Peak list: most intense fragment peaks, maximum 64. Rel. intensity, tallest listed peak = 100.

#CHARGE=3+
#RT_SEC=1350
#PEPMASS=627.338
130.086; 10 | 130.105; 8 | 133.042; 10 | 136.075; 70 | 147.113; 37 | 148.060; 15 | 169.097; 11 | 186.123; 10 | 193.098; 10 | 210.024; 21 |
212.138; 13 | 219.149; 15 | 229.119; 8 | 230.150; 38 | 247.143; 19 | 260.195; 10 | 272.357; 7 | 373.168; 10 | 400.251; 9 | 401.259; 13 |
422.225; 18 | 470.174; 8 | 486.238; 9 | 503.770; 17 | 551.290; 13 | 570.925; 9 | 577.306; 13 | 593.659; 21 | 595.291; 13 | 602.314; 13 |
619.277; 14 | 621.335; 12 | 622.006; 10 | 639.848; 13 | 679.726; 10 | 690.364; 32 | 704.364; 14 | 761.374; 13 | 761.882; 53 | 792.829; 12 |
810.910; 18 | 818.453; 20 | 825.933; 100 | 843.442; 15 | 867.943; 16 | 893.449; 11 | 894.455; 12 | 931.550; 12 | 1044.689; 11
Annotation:
- 147.113: y1 +K
- 260.195: y2 +L
- 690.364: y6
- 818.453: y7 +K
- 931.550: y8 +I
- 639.848: y11 2+ +PSY
- 704.364: y12 2+ +E
- 761.882: y13 2+ +D
- 825.933: y14 2+ +K
- 593.659: y15 3+ +K
- 230.150: b2 +TK
- 602.314: b5 +KDE
- 761.374: b13 2+
- 810.910: b14 2+ +V
- 130.086: y1-NH3
- 212.138: b2-H2O
- 621.335: precursor-H2O 3+
- 229.119: int EV
- 373.168: int KDE
- 136.075: imm(Y)
Leading candidate: TKKDEPSYIKDSEVLK
Match confidence: very high, 99%
Runners-up: none
Backbone bonds with an ion: 11 of 15
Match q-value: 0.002
Precursor neutral mass: 1878.992 Da

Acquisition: Conditions of this sample: organism: Tityus metuendus; material: crude soluble venom; extract: multi-enzymatic limited digestion (trypsin, Glu-C, chymotrypsin); method: nanoLC-MS/MS, Q Exactive Plus, positive mode, DDA Top12. Peptides were fragmented with HCD.